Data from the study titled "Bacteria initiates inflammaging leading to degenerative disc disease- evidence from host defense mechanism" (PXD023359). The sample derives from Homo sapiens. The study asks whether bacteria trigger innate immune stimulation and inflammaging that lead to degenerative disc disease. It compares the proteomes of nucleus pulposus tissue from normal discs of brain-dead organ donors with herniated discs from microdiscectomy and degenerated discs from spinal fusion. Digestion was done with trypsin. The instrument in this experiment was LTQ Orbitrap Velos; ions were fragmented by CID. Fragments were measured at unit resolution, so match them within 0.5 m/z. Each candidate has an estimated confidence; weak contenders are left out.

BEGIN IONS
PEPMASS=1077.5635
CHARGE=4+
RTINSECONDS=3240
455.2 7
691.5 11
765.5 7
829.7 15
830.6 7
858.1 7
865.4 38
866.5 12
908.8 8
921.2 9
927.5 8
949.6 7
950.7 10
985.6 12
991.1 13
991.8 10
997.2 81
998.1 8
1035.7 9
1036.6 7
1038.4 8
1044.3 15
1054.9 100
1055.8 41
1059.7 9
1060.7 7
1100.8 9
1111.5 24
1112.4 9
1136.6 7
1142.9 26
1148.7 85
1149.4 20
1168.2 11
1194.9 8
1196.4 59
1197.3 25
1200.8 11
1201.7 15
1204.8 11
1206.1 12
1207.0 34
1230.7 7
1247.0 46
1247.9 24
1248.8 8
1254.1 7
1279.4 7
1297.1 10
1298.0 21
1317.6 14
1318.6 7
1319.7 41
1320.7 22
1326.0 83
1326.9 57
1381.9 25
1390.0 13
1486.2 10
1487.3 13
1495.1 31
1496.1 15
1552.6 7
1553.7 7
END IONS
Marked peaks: -
Suggested sequence: unknown
Precursor neutral mass: 4306.225 Da